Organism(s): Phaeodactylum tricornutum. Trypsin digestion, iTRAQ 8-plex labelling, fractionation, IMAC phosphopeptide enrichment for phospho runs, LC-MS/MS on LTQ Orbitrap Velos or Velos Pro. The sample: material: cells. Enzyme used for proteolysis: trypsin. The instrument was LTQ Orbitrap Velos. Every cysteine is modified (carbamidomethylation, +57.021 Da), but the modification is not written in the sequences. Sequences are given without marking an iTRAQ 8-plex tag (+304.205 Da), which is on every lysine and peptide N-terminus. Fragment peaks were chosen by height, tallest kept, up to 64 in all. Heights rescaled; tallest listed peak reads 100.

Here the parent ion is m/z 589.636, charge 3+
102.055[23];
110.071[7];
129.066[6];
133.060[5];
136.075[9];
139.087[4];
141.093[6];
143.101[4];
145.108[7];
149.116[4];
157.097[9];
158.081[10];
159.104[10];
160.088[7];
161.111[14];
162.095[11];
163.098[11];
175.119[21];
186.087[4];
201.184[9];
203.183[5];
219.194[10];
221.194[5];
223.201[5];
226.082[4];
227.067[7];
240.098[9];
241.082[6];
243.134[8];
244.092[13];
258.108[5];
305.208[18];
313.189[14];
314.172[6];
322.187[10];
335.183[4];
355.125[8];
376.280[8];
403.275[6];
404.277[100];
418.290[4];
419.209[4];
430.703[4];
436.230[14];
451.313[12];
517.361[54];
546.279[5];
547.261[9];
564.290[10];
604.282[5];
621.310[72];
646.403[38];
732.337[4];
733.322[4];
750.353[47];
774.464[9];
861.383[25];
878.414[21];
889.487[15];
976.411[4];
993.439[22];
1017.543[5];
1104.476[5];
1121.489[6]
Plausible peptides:
1. VLEQDQEGQNFR (0.99)
Mods: only the fixed ones
Calculated monoisotopic mass: 1765.8902 Da
Protein match: TGS domain-containing protein (PTTT1_LOCUS45066, A0A8J9X7U3)
Protein's organism: Phaeodactylum tricornutum
Precursor neutral mass: 1765.886 Da
Residues the ladder does not order: none
Annotation:
102.055[23] = imm. E;
110.071[7] = n/a;
129.066[6] = n/a;
133.060[5] = n/a;
136.075[9] = n/a;
139.087[4] = n/a;
141.093[6] = n/a;
143.101[4] = n/a;
145.108[7] = n/a;
149.116[4] = n/a;
157.097[9] = n/a;
158.081[10] = n/a;
159.104[10] = n/a;
160.088[7] = n/a;
161.111[14] = n/a;
162.095[11] = n/a;
163.098[11] = n/a;
175.119[21] = y1;
186.087[4] = int. GQ;
201.184[9] = n/a;
203.183[5] = n/a;
219.194[10] = n/a;
221.194[5] = n/a;
223.201[5] = n/a;
226.082[4] = n/a;
227.067[7] = n/a;
240.098[9] = int. EQ-H2O;
241.082[6] = n/a;
243.134[8] = int. LE;
244.092[13] = int. QD;
258.108[5] = int. EQ;
305.208[18] = n/a;
313.189[14] = n/a;
314.172[6] = n/a;
322.187[10] = y2;
335.183[4] = n/a;
355.125[8] = n/a;
376.280[8] = a1;
403.275[6] = n/a;
404.277[100] = b1;
418.290[4] = n/a;
419.209[4] = y3-NH3;
430.703[4] = y7-H2O^2;
436.230[14] = y3;
451.313[12] = n/a;
517.361[54] = b2;
546.279[5] = y4-H2O;
547.261[9] = y4-NH3;
564.290[10] = y4;
604.282[5] = y5-NH3;
621.310[72] = y5;
646.403[38] = b3;
732.337[4] = y6-H2O;
733.322[4] = y6-NH3;
750.353[47] = y6;
774.464[9] = b4;
861.383[25] = y7-NH3;
878.414[21] = y7;
889.487[15] = b5;
976.411[4] = y8-NH3;
993.439[22] = y8;
1017.543[5] = b6;
1104.476[5] = y9-NH3;
1121.489[6] = y9